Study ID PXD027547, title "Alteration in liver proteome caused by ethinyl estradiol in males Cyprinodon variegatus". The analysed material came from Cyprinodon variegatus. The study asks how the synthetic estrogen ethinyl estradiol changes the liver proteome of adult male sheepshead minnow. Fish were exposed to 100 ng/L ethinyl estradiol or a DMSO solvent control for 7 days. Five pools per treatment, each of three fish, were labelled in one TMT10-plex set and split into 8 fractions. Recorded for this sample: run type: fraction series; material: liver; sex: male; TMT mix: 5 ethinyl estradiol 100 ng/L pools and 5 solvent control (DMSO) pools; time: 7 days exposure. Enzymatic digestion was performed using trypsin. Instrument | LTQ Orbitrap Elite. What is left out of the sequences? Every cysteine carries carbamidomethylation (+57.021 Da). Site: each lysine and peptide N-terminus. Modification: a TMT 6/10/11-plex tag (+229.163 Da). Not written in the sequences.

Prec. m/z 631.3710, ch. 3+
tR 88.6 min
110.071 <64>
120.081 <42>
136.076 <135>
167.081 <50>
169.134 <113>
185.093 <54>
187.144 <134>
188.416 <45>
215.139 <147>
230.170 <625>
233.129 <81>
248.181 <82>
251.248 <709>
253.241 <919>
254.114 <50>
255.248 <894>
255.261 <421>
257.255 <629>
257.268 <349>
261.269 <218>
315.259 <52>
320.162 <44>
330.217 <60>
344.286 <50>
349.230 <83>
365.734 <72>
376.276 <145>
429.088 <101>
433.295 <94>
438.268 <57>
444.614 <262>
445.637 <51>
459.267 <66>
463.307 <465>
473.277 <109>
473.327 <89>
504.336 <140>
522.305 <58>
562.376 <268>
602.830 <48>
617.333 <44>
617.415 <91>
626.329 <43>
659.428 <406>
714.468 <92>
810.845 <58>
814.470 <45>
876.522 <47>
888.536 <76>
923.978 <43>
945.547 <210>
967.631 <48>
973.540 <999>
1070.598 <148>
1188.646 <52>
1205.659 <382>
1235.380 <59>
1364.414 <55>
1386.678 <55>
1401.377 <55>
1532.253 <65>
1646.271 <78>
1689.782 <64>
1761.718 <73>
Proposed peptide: RICVTGGPYPVSK (prob. 0.90)
Molecular formula: C79[13C]8H144N20[15N]2O22S
Calculated monoisotopic mass: 1891.0755 Da
Matched intensity: 31%
From protein: Retinol dehydrogenase 7-like (A0A3Q2CP54)
Protein positions: 168-180
Observed mass: 1891.091 Da
Specificity: one end was not made by the enzyme
Residues the ladder does not order: R1-G7
Annotated peaks:
imm Y	136.076
intact tag	230.170
y4 2+	330.217
y1	376.276
y2	463.307
y3	562.376
b9 2+	617.333
y4	659.428
a7	945.547
b7	973.540
b8	1070.598